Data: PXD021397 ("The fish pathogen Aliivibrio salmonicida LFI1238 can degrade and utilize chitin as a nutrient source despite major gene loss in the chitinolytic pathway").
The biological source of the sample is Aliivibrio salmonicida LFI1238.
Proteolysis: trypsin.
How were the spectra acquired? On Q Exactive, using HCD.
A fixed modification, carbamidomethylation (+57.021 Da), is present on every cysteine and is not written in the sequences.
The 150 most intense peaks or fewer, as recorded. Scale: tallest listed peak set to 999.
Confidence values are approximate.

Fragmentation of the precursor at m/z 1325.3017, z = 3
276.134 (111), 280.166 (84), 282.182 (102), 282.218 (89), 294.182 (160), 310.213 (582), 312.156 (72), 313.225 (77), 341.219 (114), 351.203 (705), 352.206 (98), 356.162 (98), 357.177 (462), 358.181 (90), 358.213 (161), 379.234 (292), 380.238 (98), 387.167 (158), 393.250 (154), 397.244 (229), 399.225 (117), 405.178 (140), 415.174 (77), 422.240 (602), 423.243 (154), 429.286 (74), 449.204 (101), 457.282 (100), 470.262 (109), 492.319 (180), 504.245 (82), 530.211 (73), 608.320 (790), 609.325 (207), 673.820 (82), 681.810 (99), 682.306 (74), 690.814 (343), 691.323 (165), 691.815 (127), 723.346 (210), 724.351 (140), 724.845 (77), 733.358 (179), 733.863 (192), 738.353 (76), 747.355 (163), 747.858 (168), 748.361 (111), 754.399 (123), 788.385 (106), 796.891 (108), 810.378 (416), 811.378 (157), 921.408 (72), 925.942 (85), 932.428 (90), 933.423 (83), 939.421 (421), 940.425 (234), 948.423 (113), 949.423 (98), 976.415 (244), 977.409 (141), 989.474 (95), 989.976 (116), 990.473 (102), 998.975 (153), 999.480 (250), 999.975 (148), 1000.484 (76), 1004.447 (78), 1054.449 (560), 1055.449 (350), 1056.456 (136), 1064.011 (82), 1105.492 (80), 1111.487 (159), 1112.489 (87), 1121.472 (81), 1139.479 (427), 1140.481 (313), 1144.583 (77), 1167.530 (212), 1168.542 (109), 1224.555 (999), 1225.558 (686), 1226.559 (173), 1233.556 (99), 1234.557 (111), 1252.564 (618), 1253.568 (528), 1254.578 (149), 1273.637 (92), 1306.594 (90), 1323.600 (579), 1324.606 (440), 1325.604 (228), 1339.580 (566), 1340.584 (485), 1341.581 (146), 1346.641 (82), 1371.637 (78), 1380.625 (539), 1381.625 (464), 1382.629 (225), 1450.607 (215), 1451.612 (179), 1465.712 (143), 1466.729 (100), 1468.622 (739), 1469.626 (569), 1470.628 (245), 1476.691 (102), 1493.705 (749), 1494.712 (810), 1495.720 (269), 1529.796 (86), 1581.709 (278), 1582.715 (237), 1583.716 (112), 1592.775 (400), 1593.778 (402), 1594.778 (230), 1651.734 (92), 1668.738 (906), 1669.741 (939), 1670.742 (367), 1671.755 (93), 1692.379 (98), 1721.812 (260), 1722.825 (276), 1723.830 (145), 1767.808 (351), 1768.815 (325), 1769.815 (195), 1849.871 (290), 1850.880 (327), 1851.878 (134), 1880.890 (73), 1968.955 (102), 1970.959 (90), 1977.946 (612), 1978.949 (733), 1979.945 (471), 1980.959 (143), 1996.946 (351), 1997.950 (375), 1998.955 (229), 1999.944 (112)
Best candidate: FTAEEFNHYLAGLVEQFPIVSIEDGLDESDWAGFK
Reliability: firm
Molecular formula: C184H261N41O58 | Calculated monoisotopic mass: 3972.8734 Da | Precursor error: +2.5 ppm | Bonds covered: 27 of 34 | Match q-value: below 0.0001 | Source protein: Enolase (eno, B6EKL8) | Location: 269-303 | Order taken from the database: F1-E4, E5-H8, F34-K35
Annotation: 1224.555 [y_11]; 1669.741 [y_15 iso1]; 1668.738 [y_15]; 1494.712 [b_13 iso1]; 608.320 [y_5]; 1493.705 [b_13]; 1468.622 [y_13]; 1978.949 [y_18 iso1]; 351.203 [y_3]; 1225.558 [y_11 iso1]; 1252.564 [b_10]; 1977.946 [y_18]; 422.240 [y_4]; 310.213 [internal PIV]; 1323.600 [b_11]; 1469.626 [y_13 iso1]; 1339.580 [y_12]; 1054.449 [y_9]; 1380.625 [b_12]; 1253.568 [b_10 iso1]; 1340.584 [y_12 iso1]; 1979.945 [y_18 iso2]; 1381.625 [b_12 iso1]; 357.177 [internal VEQ]; 1324.606 [b_11 iso1]; 1139.479 [b_9]; 939.421 [y_8]; 810.378 [y_7]; 1593.778 [b_14 iso1]; 1592.775 [b_14]; 1997.950 [b_17 iso1]; 1670.742 [y_15 iso2]; 1996.946 [b_17]; 1767.808 [y_16]; 1055.449 [y_9 iso1]; 690.814 [b_12(2+)]; 1850.880 [b_16 iso1]; 1768.815 [y_16 iso1]; 1140.481 [b_9 iso1]; 1849.871 [b_16]; 1581.709 [y_14]; 1722.825 [b_15 iso1]; 1495.720 [b_13 iso2]; 1721.812 [b_15]; 999.480 [b_17(2+) iso1]; 1470.628 [y_13 iso2]; 976.415 [b_8]; 1582.715 [y_14 iso1]; 940.425 [y_8 iso1]; 1594.778 [b_14 iso2]; 1998.955 [b_17 iso2]; 397.244 [internal PIVS]; 1325.604 [b_11 iso2]; 1382.629 [b_12 iso2]; 1450.607 [y_13-H2O]; 1167.530 [y_10]; 723.346 [y_6]; 609.325 [y_5 iso1]; 1769.815 [y_16 iso2]; 1451.612 [y_13-H2O iso1]; 1226.559 [y_11 iso2]; 747.858 [b_13(2+) iso1]; 747.355 [b_13(2+)]; 358.213 [internal FPI]; 294.182 [y_2]; 1111.487 [a_9]; 387.167 [internal EQF-H2O]; 811.378 [y_7 iso1]; 423.243 [y_4 iso1]; 998.975 [b_17(2+)]; 1254.578 [b_10 iso2]; 999.975 [b_17(2+) iso2]; 1341.581 [y_12 iso2]; 1723.830 [b_15 iso2]; 1465.712 [a_13]; 1980.959 [y_18 iso3]; 724.351 [y_6 iso1]; 405.178 [internal EQF]; 1056.456 [y_9 iso2]; 1851.878 [b_16 iso2]; 399.225 [internal GLVE]; 989.976 [y_18(2+) iso1]; 341.219 [internal AGLV]; 948.423 [a_8]; 1999.944 [b_17 iso3]; 1583.716 [y_14 iso2]; 748.361 [b_13(2+) iso2]; 276.134 [internal QF]; 1234.557 [b_10-H2O]; 470.262 [internal LVEQ]; 1168.542 [y_10 iso1]; 796.891 [b_14(2+)]; 788.385 [b_14-NH3(2+)]; 990.473 [y_18(2+) iso2]; 1968.955 [a_17]; 1476.691 [b_13-NH3]; 449.204 [b_4]; 457.282 [internal FPIV]; 681.810 [b_12-H2O(2+)]; 352.206 [y_3 iso1]; 949.423 [a_8 iso1]; 989.474 [y_18(2+)]; 1671.755 [y_15 iso3]; 358.181 [internal VEQ iso1]; 932.428 [y_17-NH3(2+)]; 1112.489 [a_9 iso1]; 504.245 [internal VEQF]; 1121.472 [b_9-H2O]; 415.174 [internal NHY]; 1144.583 [b_20-H2O(2+)]; 1000.484 [b_17(2+) iso3]; 738.353 [b_13-H2O(2+)]; 682.306 [b_12-H2O(2+) iso1]; 1880.890 [y_17]; 921.408 [y_8-H2O]